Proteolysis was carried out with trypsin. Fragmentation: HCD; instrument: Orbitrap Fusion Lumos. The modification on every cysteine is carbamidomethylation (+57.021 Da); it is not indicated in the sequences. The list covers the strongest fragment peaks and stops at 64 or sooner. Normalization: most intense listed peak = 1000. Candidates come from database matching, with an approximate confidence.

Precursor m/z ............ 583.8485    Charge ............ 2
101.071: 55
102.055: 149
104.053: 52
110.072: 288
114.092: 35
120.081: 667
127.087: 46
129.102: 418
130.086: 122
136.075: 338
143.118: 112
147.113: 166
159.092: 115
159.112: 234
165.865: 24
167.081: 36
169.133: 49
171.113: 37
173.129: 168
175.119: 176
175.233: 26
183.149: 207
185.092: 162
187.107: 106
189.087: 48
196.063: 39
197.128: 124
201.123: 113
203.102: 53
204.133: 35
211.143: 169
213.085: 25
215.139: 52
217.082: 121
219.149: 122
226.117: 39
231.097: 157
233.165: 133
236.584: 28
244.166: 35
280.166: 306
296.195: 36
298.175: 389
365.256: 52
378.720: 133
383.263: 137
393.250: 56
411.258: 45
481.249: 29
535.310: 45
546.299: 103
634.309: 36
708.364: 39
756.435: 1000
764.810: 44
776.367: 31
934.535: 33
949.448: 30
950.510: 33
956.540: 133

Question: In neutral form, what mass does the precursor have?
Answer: Result 1165.682 Da; calc: (m/z − 1.00728) × 2.

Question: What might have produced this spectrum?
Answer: LPSIPLGTVNR - almost certain, 99%

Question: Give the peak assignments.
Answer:
* 175.119 = y1
* 183.149 = a2
* 211.143 = b2
* 280.166 = b3-H2O
* 298.175 = b3
* 378.720 = y7++
* 383.263 = a4
* 393.250 = b4-H2O
* 411.258 = b4
* 546.299 = y5
* 756.435 = y7
* 956.540 = y9

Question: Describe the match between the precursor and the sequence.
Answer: The theoretical m/z is 583.8482, which gives an error of +0.5 ppm.